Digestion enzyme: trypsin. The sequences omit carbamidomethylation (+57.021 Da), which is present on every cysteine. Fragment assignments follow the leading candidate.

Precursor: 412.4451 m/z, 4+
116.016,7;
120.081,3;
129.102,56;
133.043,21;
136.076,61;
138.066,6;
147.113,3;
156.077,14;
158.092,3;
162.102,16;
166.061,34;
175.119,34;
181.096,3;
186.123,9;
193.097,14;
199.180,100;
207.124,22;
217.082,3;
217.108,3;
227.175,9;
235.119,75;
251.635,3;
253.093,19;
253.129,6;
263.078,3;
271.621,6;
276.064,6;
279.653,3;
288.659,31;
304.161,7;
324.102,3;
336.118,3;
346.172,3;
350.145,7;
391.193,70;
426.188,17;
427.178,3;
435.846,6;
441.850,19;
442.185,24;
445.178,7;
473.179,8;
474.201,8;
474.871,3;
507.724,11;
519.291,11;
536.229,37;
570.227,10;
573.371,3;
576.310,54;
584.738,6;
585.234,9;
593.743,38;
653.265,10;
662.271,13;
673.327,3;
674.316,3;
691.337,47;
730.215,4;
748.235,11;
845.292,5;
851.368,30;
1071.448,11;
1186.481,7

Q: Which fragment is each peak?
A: a2 = 199.180, int. PH = 235.119, y3 = 391.193, immonium Y = 136.076, b5 = 576.310, y6 = 691.337, y10²⁺ = 593.743, b9²⁺ = 536.229, y1 = 175.119, b5²⁺ = 288.659, y7 = 851.368, y11³⁺ isotope = 442.185, int. PH-CO = 207.124, immonium C(cam) = 133.043, y11³⁺ = 441.850, int. HN(deam) = 253.093, y7²⁺ = 426.188, y11²⁺ = 662.271, b9 = 1071.448, y8²⁺ = 507.724, y4 = 519.291, y11-H2O²⁺ = 653.265, int. PHN(deam)GY = 570.227, int. GK = 186.123, b2 = 227.175, y10-NH3²⁺ = 585.234, int. HN(deam)GY = 473.179, y12³⁺ = 474.201, y10 = 1186.481, y2 = 304.161, int. PHN(deam) = 350.145, y10-H2O²⁺ = 584.738, int. CD = 276.064, y6-NH3 = 674.316, int. SE = 217.082, b5-H2O²⁺ = 279.653, y4-NH3²⁺ = 251.635, int. N(deam)GY = 336.118, int. YC = 324.102, y6²⁺ = 346.172, y1-NH3 = 158.092, y6-H2O = 673.327

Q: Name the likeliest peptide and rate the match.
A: LIPHN(deam)GYCDGKSER, probability 0.99

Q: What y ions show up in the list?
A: y1, y2, y3, y4, y6, y7, y8, y10, y11 and y12.